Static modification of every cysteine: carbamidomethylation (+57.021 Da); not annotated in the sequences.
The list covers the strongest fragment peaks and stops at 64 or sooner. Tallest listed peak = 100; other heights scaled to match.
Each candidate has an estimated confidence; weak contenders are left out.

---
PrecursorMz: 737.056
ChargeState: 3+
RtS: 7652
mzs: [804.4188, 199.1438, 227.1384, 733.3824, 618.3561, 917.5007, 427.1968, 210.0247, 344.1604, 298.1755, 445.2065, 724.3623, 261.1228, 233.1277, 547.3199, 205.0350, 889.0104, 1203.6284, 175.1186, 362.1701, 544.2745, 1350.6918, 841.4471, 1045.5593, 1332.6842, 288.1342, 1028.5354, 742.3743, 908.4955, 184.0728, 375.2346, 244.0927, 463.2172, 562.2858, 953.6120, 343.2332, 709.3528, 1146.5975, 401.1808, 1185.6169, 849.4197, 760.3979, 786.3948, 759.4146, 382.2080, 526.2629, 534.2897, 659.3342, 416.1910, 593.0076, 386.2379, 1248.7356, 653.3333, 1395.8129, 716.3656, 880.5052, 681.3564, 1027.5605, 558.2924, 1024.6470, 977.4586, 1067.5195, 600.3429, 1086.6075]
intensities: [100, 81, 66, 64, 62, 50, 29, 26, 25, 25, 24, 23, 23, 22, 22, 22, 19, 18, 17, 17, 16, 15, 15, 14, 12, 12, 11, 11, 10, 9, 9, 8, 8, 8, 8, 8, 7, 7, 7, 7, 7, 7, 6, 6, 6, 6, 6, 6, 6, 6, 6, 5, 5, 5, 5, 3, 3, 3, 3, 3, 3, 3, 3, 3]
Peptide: (+26)-SLAPYTTVFGTQLADATATVR
Probability correct: 0.80
Measured neutral mass: 2208.146 Da
Identified fragments: 175.12: y1 | 199.14: a2 | 227.14: b2 | 233.13: int. PY-CO | 261.12: int. PY | 298.18: b3 | 344.16: int. PYT-H2O | 362.17: int. PYT | 375.23: y3 | 463.22: int. PYTT | 547.32: y5 | 558.29: b5 | 562.29: int. PYTTV | 600.34: y6-H2O | 618.36: y6 | 659.33: b6 | 709.35: int. PYTTVF | 733.38: y7 | 742.37: b7-H2O | 804.42: y8 | 841.45: b8-H2O | 917.50: y9 | 1027.56: y10-H2O | 1028.54: y10-NH3 | 1045.56: y10 | 1146.60: y11 | 1185.62: y12-H2O | 1203.63: y12 | 1332.68: y13-H2O | 1350.69: y13

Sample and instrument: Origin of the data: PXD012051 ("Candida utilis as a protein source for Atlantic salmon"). Source species: Salmo salar. Sample conditions: material: blood plasma. The protein sample was treated with trypsin for digestion. The instrument in this experiment was Q Exactive.